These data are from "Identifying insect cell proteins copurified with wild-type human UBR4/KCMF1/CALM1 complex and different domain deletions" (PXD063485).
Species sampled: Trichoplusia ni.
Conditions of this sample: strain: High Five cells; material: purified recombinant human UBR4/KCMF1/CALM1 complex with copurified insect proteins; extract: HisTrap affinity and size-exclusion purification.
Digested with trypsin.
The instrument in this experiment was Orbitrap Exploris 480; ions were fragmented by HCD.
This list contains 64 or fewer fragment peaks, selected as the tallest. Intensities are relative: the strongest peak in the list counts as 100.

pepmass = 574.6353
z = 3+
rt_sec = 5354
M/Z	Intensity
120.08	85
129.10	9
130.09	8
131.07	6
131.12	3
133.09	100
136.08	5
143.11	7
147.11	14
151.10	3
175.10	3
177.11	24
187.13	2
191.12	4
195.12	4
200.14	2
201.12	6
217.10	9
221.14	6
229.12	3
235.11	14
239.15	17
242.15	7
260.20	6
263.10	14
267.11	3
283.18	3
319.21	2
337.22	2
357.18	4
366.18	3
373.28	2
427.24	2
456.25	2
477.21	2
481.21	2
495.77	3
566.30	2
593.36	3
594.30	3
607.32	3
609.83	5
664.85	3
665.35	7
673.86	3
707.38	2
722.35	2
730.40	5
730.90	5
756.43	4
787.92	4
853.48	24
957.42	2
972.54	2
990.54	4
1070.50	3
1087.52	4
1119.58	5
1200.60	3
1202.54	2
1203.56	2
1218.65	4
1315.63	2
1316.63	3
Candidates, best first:
* FDLQVEHPYGYLLK (confidence 99%)
Modifications: none
Theoretical neutral mass: 1720.8825 Da
Precursor mass error: +0.9 ppm
Matched intensity: 55%
Backbone bonds with an ion: 12 of 13
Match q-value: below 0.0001
Organism: Trichoplusia ni
Observed mass: 1720.884 Da
Order taken from the database: G10-Y11
Fragment assignments: 147.11 = y1 | 260.20 = y2 | 373.28 = y3 | 593.36 = y5 | 756.43 = y6 | 853.48 = y7 | 427.24 = y7^2+ | 990.54 = y8 | 495.77 = y8^2+ | 1119.58 = y9 | 1218.65 = y10 | 609.83 = y10^2+ | 673.86 = y11^2+ | 730.40 = y12^2+ | 787.92 = y13^2+ | 263.10 = b2 | 129.10 = y1-H2O | 130.09 = y1-NH3 | 664.85 = y11-H2O^2+ | 665.35 = y11-NH3^2+ | 235.11 = a2 | 201.12 = int DL-CO | 229.12 = int DL | 242.15 = int LQ | 267.11 = int EH | 357.18 = int DLQ | 366.18 = int VEH | 456.25 = int DLQV | 481.21 = int PYGY | 594.30 = int PYGYL | 707.38 = int PYGYLL | 120.08 = F immonium | 136.08 = Y immonium | 730.90 = y12^2+ isotope